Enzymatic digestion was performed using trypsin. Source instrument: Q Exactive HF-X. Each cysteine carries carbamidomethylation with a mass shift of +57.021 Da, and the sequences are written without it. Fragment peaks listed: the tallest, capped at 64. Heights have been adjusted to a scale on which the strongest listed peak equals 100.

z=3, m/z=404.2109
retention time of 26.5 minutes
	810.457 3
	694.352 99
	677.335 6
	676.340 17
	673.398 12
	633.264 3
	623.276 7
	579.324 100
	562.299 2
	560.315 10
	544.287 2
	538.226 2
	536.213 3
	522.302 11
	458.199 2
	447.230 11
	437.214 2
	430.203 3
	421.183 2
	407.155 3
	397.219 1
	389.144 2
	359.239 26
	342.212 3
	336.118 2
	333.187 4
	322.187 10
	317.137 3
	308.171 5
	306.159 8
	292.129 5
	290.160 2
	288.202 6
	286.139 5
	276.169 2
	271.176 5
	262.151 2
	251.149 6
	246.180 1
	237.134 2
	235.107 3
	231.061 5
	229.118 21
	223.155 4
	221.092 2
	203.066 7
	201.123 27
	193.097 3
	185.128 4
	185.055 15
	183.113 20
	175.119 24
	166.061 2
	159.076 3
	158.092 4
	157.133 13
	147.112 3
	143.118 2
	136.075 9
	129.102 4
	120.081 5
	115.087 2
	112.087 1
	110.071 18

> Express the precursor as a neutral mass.
1209.611 Da, which is the difference m/z − 1.00728 multiplied by 3.

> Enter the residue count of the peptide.
It contains 11 residues.

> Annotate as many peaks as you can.
- 175.12: y1
- 262.15: y2
- 333.19: y3
- 447.23: y4
- 560.32: y5
- 673.40: y6
- 810.46: y7
- 231.06: b2
- 538.23: b5
- 158.09: y1-17
- 430.20: y4-17
- 397.22: y7-17^2+
- 203.07: a2
- 110.07: imm. H
- 112.09: imm. R-17

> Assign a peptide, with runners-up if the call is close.
- DDAVHLINASR (0.99)
Probable second peptide in the scan: LDGYALR (2+), giving b2 229.12, b3 286.14, y2 288.20, y3 359.24, y4 522.30, y5 579.32, y6 694.35